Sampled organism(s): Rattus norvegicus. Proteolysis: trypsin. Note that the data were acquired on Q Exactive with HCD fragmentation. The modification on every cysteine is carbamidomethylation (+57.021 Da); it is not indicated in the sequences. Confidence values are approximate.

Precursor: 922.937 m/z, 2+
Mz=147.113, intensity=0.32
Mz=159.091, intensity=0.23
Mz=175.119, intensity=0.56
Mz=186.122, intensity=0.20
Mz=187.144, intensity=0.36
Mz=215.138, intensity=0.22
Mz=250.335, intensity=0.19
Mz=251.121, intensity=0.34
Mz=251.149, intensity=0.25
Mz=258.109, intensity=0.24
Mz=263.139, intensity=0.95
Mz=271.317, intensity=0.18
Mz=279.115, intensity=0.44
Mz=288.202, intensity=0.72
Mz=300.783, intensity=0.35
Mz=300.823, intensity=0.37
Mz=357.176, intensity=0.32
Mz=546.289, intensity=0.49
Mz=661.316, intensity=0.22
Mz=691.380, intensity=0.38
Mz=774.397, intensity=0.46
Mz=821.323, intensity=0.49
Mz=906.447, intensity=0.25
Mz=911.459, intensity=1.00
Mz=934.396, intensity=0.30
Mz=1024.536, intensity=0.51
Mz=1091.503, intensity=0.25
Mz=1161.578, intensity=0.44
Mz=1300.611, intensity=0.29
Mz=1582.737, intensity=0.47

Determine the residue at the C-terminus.
Arginine [R].

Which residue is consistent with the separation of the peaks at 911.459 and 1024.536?
The spacing of 113.077 matches leucine or isoleucine (L/I), whose residue mass is 113.084.

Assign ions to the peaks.
- 175.119: y1
- 288.202: y2
- 546.289: y4
- 661.316: y5
- 774.397: y6
- 911.459: y7
- 1024.536: y8
- 1161.578: y9
- 279.115: b2
- 821.323: b6
- 934.396: b7
- 251.121: a2
- 251.149: int. HL

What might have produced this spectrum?
MFFEEHLHLDEEIR
Probability: 99%